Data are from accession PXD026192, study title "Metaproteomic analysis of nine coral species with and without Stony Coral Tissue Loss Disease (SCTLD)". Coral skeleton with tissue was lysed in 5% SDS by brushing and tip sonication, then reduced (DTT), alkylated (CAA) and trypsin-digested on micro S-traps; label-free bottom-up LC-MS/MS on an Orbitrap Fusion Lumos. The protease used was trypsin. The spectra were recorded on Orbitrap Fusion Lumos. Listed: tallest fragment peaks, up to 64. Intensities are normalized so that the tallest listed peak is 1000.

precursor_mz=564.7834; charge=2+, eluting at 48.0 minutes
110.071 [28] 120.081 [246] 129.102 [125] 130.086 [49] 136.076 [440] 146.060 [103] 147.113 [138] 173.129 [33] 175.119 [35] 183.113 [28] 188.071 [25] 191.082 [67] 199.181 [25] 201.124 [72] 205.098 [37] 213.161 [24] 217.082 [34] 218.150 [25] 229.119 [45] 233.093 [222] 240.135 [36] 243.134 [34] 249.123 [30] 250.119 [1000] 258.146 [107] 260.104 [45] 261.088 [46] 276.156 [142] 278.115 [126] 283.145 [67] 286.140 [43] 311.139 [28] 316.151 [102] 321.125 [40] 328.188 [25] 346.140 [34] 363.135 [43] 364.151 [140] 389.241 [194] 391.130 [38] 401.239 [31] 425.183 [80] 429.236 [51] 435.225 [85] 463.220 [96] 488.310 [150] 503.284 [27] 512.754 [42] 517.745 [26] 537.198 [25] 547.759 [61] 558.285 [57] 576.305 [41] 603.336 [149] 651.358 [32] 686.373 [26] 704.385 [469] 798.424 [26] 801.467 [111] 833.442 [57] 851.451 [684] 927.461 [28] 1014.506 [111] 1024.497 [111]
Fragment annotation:
immonium F 120.081
y1-H2O 129.102
y1-NH3 130.086
immonium Y 136.076
y1 147.113
internal-VL 213.161
internal-TD 217.082
internal-LE 243.134
internal-FT 249.123
a2 250.119
y2-H2O 258.146
b2-H2O 260.104
b2-NH3 261.088
y2 276.156
b2 278.115
internal-YF-CO 283.145
internal-YF 311.139
internal-TDV 316.151
internal-DVL 328.188
internal-FTD-H2O 346.140
internal-FTD 364.151
y3 389.241
b3 425.183
internal-TDVL 429.236
internal-FTDV 463.220
y4 488.310
y5 603.336
y6-H2O 686.373
y6 704.385
y7-H2O 833.442
y7 851.451
Candidate: NYFTDVLEK
Estimated confidence: 99%
Calculated monoisotopic mass: 1127.5499 Da
Precursor error: +2.1 ppm
Intensity explained: 74%
Residues the ladder does not order: N1-Y2